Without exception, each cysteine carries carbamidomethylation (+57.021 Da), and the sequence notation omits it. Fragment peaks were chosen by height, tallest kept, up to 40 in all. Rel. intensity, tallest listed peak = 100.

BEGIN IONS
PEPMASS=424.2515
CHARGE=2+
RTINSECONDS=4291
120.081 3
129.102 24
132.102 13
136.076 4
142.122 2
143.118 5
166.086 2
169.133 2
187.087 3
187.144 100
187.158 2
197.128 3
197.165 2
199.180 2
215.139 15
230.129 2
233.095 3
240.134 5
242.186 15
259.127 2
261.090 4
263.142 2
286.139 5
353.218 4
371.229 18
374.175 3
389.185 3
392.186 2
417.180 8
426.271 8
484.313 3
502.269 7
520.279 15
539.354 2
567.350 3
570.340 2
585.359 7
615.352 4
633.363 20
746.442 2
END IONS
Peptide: TLLKEML (prob. 0.99)
Modified residues: none
Calculated mass: 846.4885 Da
Precursor error: -0.0 ppm
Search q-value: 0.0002
From protein: Mitochondrial glutamate carrier 1 (SLC25A22, Q9H936)
Position in protein: 102-108
Precursor neutral mass: 846.488 Da
Peak labels: 132.102: y1 | 263.142: y2 | 392.186: y3 | 520.279: y4 | 633.363: y5 | 746.442: y6 | 215.139: b2 | 585.359: b5 | 374.175: y3-H2O | 502.269: y4-H2O | 615.352: y5-H2O | 197.128: b2-H2O | 567.350: b5-H2O | 187.144: a2 | 233.095: int. EM-CO | 242.186: int. LK | 261.090: int. EM | 353.218: int. LKE-H2O | 371.229: int. LKE | 389.185: int. KEM | 484.313: int. LLKE

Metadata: In terms of species, the sample is from Homo sapiens. Protein digestion was performed with chymotrypsin. The mass spectrometer used was Orbitrap Eclipse, with HCD as the fragmentation method.